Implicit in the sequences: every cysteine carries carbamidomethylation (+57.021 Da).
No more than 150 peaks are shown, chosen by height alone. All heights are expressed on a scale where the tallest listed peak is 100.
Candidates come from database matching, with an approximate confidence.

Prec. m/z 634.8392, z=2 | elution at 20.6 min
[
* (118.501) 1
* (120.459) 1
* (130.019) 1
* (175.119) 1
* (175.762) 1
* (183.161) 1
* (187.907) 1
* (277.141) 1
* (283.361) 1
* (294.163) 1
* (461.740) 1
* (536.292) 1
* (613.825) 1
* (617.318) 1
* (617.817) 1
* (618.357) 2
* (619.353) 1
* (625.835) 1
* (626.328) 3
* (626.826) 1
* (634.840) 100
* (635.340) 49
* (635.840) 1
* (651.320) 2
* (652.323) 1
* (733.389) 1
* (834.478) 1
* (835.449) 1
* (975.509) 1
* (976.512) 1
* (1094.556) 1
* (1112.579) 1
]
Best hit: HRIEDALSATR
Chance of being right: 99%
Mods: none; Calculated monoisotopic mass: 1267.6633 Da; Mass error: +0.4 ppm; Share of listed intensity explained: 98%; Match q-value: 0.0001; Source protein: Chaperonin GroEL (groEL2, A0A0D8FX83); Taxon: Ferrimicrobium acidiphilum; Neutral mass: 1267.664 Da; Order not shown by the fragments: H1-R2, I3-E4, A6-L7, A9-T10
Assigned peaks: {"175.12": "y1+", "277.14": "b2-NH3+", "294.16": "b2+", "461.74": "b8++", "536.29": "b4+", "618.36": "y6+", "625.84": "precursor-H2O++", "626.33": "precursor-NH3++", "626.83": "precursor-NH3++ 13C", "634.84": "precursor++", "635.34": "precursor++ 13C", "635.84": "precursor++ 13C2", "651.32": "b5+", "652.32": "b5+ 13C", "733.39": "y7+", "835.45": "b7+", "975.51": "y9+", "976.51": "y9+ 13C", "1094.56": "b10+"}

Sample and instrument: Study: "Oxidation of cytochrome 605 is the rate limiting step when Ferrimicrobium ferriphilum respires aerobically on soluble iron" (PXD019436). The sample material stems from Ferrimicrobium acidiphilum DSM 19497. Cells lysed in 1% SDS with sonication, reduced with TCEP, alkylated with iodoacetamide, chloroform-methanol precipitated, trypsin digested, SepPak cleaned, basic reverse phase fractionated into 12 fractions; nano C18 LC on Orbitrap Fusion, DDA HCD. The sample: strain: DSM 19497; material: cells. Proteolysis: trypsin. These are HCD spectra acquired on Orbitrap Fusion.